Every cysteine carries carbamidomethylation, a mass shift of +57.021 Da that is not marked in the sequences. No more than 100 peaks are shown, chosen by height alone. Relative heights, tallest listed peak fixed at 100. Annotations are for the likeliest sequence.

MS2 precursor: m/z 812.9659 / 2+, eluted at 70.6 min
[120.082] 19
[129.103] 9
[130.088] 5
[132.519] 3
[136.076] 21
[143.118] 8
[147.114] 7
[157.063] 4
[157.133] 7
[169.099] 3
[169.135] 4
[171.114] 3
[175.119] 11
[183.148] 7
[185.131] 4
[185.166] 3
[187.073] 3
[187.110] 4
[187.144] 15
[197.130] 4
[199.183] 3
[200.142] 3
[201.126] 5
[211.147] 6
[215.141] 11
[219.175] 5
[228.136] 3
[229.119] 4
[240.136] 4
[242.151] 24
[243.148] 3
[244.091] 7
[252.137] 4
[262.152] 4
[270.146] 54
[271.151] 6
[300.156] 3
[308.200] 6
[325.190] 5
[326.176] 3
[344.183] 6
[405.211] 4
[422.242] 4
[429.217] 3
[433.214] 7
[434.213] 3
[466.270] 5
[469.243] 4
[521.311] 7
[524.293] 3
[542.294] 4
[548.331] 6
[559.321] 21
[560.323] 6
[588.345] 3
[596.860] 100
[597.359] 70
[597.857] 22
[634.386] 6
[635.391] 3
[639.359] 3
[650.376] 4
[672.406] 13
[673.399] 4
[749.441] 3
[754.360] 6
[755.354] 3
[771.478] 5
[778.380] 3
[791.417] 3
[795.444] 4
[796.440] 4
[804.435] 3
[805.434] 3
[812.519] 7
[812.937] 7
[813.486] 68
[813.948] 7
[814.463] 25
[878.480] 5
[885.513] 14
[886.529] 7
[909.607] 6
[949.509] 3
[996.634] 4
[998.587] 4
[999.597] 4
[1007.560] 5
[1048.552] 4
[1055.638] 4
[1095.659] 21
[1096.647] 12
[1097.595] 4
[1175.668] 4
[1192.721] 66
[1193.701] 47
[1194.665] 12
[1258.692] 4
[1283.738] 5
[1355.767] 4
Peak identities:
ion	m/z
y1 +R	175.12
y2 +S	262.15
y5 +PSL	559.32
y6 +L	672.41
y7 +V	771.48
y8 +N	885.51
y9 +I	998.59
y10 +P	1095.66
y10^2	548.33
y11 +P	1192.72
y11^2	596.86
y12 +Y	1355.77
b1 +[+27.9949]-Q	157.06
b2 +I	270.15
b3 +Y	433.21
y5-NH3	542.29
y11-NH3	1175.67
y11-NH3^2	588.35
b2-H2O	252.14
a2	242.15
a3	405.21
parent-NH3^2	804.44
internal PI-CO	183.15
internal IN-CO	200.14
internal SL	201.13
internal PI	211.15
internal IN	228.14
internal PPI	308.20
internal PIN	325.19
internal PPIN	422.24
internal PPINV	521.31
Y immonium	136.08
b2 isotope	271.15
b3 isotope	434.21
y5 isotope	560.32
y11^2 isotope	597.36
y11^2 2nd isotope	597.86
y9 isotope	999.60
Rank 1: [+27.9949]-QIYPPINVLPSLSR, 0.90
Elemental formula: C75H121N19O21 | Precursor error: +11.6 ppm | Intensity explained: 55% | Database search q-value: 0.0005 | Residues whose order the peaks leave open: P10-L12

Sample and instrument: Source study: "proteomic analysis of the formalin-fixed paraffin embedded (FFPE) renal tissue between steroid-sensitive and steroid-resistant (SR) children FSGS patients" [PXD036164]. The sample derives from Homo sapiens. Pediatric focal segmental glomerulosclerosis patients were compared by steroid response to find proteins and pathways linked to steroid resistance. Formalin-fixed paraffin-embedded renal biopsies from steroid-sensitive and steroid-resistant patients were profiled by label-free LC-MS/MS proteomics. Sample details: material: kidney biopsy, formalin-fixed paraffin-embedded; clinical group: focal segmental glomerulosclerosis (children). The peptides come from proteins digested with trypsin. Acquired on Q Exactive HF with HCD.